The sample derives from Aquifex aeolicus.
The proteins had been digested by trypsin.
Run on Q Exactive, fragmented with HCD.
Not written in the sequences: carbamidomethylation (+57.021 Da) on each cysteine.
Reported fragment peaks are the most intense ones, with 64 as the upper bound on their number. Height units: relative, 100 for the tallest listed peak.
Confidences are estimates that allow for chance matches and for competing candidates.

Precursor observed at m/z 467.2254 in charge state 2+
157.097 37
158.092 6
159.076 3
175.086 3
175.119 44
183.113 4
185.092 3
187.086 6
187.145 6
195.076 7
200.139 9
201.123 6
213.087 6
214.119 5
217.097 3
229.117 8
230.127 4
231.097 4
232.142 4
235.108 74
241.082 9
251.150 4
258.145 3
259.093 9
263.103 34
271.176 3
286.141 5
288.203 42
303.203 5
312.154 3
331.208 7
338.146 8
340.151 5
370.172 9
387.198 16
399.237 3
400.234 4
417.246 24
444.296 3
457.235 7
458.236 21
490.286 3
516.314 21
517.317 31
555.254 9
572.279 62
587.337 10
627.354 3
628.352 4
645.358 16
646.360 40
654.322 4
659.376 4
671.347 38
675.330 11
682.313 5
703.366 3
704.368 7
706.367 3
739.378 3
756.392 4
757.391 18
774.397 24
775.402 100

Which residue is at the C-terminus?
Arginine, R.

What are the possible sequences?
DFVNAPDR
Assignment confidence: 99%

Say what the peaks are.
175.119 y1, 387.198 y3, 458.236 y4, 572.279 y5, 671.347 y6, 263.103 b2, 158.092 y1-NH3, 370.172 y3-NH3, 555.254 y5-NH3, 654.322 y6-NH3, 235.108 a2

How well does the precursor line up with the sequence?
Taking 467.2249 as the calculated m/z, the error equals +1.1 ppm.

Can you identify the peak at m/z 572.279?
The peak at m/z 572.279 is assigned to y5, which represents the last 5 residues (NAPDR), charge 1+.